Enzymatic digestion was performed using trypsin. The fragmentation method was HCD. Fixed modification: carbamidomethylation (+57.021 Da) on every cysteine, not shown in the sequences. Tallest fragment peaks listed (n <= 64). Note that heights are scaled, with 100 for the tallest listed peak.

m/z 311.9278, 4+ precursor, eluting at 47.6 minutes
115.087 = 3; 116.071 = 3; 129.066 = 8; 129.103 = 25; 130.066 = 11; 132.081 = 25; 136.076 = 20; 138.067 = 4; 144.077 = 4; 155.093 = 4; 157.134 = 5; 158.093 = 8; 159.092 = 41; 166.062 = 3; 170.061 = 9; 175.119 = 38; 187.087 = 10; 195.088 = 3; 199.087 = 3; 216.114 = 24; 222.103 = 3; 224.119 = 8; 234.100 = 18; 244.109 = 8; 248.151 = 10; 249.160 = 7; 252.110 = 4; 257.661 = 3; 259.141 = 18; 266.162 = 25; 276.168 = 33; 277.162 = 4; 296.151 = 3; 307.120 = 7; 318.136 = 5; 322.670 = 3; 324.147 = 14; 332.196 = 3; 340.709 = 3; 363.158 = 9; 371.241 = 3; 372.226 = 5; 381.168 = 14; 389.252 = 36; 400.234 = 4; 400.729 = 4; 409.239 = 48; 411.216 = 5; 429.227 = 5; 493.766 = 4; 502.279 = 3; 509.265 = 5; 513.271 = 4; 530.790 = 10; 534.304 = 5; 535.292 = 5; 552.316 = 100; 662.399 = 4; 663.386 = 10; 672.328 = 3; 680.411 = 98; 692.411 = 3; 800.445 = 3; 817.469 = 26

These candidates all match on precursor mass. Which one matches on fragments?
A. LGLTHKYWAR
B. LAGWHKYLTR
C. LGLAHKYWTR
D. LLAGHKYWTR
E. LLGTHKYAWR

LAGWHKYLTR, candidate B. Matched ions (b and y): 1 for A, 10 for B, 2 for C, 2 for D and 1 for E.

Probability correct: 0.99
Peak identities:
ion	m/z
y4	552.316
y5	680.411
y6++	409.239
W immonium	159.092
y1	175.119
y3	389.252
y2	276.168
y6	817.469
internal-HK	266.162
internal-GW-CO	216.114
Y immonium	136.076
y2-NH3	259.141
internal-WH	324.147
internal-GWH	381.168
y5-NH3	663.386
y8++	530.790
internal-AG	129.066
y1-NH3	158.093
internal-GW	244.109
y4-NH3	535.292
internal-GWHK	509.265
y3-NH3	372.226
a2	157.134
y4-H2O	534.304
internal-HKY	429.227
y6-NH3++	400.729
y7-NH3++	493.766
y5-H2O	662.399
y6-H2O++	400.234
y6-NH3	800.445
internal-WH-CO	296.151
y5-NH3++	332.196
y5++	340.709
y7++	502.279
y3-H2O	371.241